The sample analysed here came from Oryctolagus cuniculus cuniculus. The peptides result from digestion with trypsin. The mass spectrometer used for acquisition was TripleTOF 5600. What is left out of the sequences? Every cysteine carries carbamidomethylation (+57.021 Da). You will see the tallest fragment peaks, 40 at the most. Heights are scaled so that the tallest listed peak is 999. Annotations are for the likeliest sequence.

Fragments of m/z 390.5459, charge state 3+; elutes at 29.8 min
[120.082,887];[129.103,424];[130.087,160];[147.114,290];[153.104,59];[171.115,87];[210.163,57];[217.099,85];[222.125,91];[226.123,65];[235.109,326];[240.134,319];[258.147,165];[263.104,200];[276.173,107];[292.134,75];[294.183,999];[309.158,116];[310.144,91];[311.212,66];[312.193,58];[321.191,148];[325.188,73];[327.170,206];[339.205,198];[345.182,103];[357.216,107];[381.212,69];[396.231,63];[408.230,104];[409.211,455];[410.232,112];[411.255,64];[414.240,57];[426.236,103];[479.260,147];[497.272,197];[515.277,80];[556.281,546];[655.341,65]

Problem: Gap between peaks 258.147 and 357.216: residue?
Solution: Gap: 99.069 | Match: valine (V) | Residue mass: 99.068

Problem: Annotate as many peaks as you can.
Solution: 147.114: y1 +K, 294.183: y2 +F, 409.211: y3 +D, 556.281: y4 +F, 258.147: b2 +EK, 357.216: b3 +V, 381.212: b7^2, 129.103: y1-H2O, 130.087: y1-NH3, 276.173: y2-H2O, 240.134: b2-H2O, 339.205: b3-H2O, 497.272: b5-H2O, 171.115: int(VA), 235.109: int(FD-CO), 263.104: int(FD), 120.082: immonium F

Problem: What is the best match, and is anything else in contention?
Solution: EKVASVFDFK
Reliability: 0.99

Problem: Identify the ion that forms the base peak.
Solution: The ion observed at m/z 294.183 is y2. It represents the last 2 residues (FK), charge 1+.

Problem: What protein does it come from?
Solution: Ectonucleoside triphosphate diphosphohydrolase 3 (ENTPD3, G1SZ11), residues 336 to 345.

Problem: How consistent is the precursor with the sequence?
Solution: By calculation the m/z is 390.5449, which means an error of +2.6 ppm.

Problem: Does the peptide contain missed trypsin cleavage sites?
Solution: Number missed: 1, directly after K2.